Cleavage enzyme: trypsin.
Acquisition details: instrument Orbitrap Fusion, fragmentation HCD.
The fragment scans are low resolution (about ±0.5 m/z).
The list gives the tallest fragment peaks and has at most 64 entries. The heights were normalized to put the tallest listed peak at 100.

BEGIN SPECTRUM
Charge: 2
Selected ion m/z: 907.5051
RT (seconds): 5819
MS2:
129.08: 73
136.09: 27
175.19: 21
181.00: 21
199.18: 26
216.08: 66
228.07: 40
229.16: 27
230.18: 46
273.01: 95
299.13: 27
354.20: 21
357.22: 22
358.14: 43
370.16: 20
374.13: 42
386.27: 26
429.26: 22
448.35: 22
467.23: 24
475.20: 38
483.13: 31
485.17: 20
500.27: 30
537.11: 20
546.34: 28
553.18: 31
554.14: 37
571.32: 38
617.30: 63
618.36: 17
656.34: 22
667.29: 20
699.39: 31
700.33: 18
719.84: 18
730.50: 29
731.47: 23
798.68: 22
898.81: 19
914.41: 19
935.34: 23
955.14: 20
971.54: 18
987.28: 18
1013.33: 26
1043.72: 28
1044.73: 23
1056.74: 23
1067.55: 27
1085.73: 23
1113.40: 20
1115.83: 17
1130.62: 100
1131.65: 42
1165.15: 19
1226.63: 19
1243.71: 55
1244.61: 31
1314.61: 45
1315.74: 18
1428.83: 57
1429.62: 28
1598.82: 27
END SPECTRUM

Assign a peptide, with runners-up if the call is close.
{"SQGLNALSEAIIAATKQV": "99%"}

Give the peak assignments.
y3: 374.13
y4: 475.20
y5: 546.34
y6: 617.30
y7: 730.50
y9: 914.41
y10: 1043.72
y11: 1130.62
y12: 1243.71
y13: 1314.61
y14: 1428.83
y16: 1598.82
b2: 216.08
b3: 273.01
b4: 386.27
b5: 500.27
b6: 571.32
b10: 971.54
y2-H2O: 228.07
y3-NH3: 357.22
y12-NH3: 1226.63
b2-NH3: 199.18
b5-NH3: 483.13
b6-H2O: 553.18
b6-NH3: 554.14
b7-NH3: 667.29
b11-NH3: 1067.55
a4: 358.14
a7: 656.34
p-H2O++: 898.81
y6 iso1: 618.36
y10 iso1: 1044.73
y11 iso1: 1131.65
y12 iso1: 1244.61
y13 iso1: 1315.74

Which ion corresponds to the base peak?
The m/z 1130.62 peak is y11, meaning the last 11 residues (SEAIIAATKQV), charge 1+.

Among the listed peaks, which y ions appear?
y3, y4, y5, y6, y7, y9, y10, y11, y12, y13, y14 and y16.

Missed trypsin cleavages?
Missed cleavages: 1; C-terminal to K16.

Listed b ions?
b2, b3, b4, b5, b6 and b10.